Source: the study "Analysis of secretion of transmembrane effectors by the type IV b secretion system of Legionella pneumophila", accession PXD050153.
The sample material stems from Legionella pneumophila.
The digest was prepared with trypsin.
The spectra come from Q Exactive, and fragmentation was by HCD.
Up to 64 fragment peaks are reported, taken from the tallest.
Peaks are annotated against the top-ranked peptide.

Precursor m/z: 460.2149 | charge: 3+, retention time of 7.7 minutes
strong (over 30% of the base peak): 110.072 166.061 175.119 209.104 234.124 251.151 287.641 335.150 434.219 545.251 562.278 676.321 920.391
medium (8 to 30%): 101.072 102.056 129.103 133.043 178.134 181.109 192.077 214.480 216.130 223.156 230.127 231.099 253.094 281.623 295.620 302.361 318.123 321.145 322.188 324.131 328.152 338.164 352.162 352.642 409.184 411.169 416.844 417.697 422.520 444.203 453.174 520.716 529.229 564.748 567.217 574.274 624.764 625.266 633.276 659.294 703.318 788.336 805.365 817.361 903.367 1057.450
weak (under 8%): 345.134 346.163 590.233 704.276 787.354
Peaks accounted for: imm. Q (101.07) | imm. E (102.06) | imm. H (110.07) | imm. C(cam) (133.04) | y1 (175.12) | int HA-CO (181.11) | int HA (209.10) | a2 (223.16) | b4++ (230.13) | b2 (251.15) | int HD (253.09) | b5++ (287.64) | y2-NH3 (318.12) | b3 (322.19) | int AHD (324.13) | y2 (335.15) | int HAH (346.16) | b6++ (352.16) | b7++ (409.18) | y10+++ (422.52) | y3 (434.22) | int AHDE (453.17) | y8-NH3++ (520.72) | y8++ (529.23) | y4-NH3 (545.25) | y4 (562.28) | y9++ (564.75) | b5 (574.27) | y10-NH3++ (624.76) | y10-NH3++ M+1 (625.27) | y10++ (633.28) | y5-NH3 (659.29) | y5 (676.32) | b6 (703.32) | y6-H2O (787.35) | y6-NH3 (788.34) | y6 (805.37) | b7 (817.36) | y7-NH3 (903.37) | y7 (920.39) | y8 (1057.45)
Matches:
1. LHAHDENQVC(+57.02)R: 0.99
Mods: carbamidomethylation on C10; Elemental formula: C55H87N21O19S; Precursor error: +1.5 ppm; Explained intensity: 76%; Cleavages seen: 10 of 10; From protein: Small ribosomal subunit protein uS17 (rpsQ, Q5ZYN4); Species: Legionella pneumophila